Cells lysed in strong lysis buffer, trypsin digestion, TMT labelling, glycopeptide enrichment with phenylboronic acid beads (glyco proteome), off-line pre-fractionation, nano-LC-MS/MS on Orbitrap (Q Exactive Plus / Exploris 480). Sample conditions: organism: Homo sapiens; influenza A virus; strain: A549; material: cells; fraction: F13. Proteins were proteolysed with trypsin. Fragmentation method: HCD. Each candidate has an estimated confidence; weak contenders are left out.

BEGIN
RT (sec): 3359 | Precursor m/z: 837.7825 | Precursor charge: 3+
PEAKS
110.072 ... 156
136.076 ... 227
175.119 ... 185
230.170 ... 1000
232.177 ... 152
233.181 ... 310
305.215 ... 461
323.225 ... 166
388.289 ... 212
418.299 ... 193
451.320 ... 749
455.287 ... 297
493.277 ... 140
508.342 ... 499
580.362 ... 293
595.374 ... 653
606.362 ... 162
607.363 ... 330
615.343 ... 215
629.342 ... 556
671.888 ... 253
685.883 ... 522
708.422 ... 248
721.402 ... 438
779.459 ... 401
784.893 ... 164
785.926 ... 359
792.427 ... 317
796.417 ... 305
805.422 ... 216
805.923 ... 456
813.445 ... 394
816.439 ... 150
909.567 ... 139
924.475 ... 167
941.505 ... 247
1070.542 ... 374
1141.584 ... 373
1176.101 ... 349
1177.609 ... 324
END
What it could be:
#1 (tmtpro)-GK(tmtpro)DTSC(cam)LAEQW(diox)SGK(tmtpro) (90%)
PTMs: a TMTpro tag on the N-terminus, a TMTpro tag on K2, carbamidomethylation on C6, dioxidation on W11 and a TMTpro tag on K14 | Cleavages seen: 9 of 13 | Protein match: Protein canopy homolog 3 (CNPY3, Q9BT09) | Protein positions: 201-214 | Organism: Homo sapiens | Measured neutral mass: 2510.326 Da | Stretches of unproven order: G1-D3, T4-C6
Peak annotations:
- tag ion, 305.215
- y1, 451.320
- b3^2, 455.287
- y2, 508.342
- y3, 595.374
- b6^2, 629.342
- b7^2, 685.883
- b8^2, 721.402
- b9^2, 785.926
- y4-17, 796.417
- y4, 813.445
- b3, 909.567
- y5-17, 924.475
- y5, 941.505
- y6, 1070.542
- y7, 1141.584